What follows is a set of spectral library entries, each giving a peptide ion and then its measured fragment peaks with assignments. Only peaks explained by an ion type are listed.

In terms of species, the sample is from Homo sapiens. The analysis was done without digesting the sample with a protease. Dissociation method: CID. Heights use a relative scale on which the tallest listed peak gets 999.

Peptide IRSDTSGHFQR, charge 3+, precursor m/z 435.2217
175.119 91 y(1)
195.088 41 int. GH
253.166 39 b(2)-NH3
270.193 26 b(2)
285.135 20 int. HF
286.152 37 y(2)-NH3
294.156 313 y(4)^2
303.178 188 y(2)
322.667 153 y(5)^2
357.177 28 y(6)-H2O^2
366.183 89 y(6)^2
407.701 117 y(7)-H2O^2
416.707 757 y(7)^2
418.705 54 b(8)-H2O^2
450.246 999 y(3)
455.225 24 b(4)-NH3
472.252 753 b(4)
501.244 51 b(9)^2
508.732 19 y(9)-H2O^2
517.736 68 y(9)^2
555.289 24 b(5)-H2O
565.275 67 b(10)^2
573.299 64 b(5)
587.309 109 y(4)
642.322 38 b(6)-H2O
644.327 145 y(5)
660.332 74 b(6)
699.342 46 b(7)-H2O
717.354 429 b(7)
731.361 31 y(6)
854.414 28 b(8)
Confidence: high

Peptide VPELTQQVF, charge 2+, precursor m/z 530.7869
166.086 171 y(1)
265.154 70 y(2)
340.187 14 int. PEL
393.213 37 y(3)
439.257 34 b(4)
503.258 17 y(4)-H2O
540.304 39 b(5)
622.319 35 y(5)
668.362 53 b(6)
796.420 221 b(7)
878.466 22 b(8)-NH3
895.488 999 b(8)
Confidence: high

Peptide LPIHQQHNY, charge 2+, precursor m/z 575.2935
279.097 102 y(2)-NH3
296.123 110 y(2)
306.217 150 b(3)-H2O
413.683 107 y(6)^2
427.734 79 b(7)^2
433.181 175 y(3)
461.285 138 b(4)
475.749 77 b(8)-H2O^2
484.755 999 b(8)^2
510.239 148 y(8)-NH3^2
518.752 424 y(8)^2
689.302 113 y(5)
717.402 128 b(6)
826.355 444 y(6)
854.459 334 b(7)
Confidence: high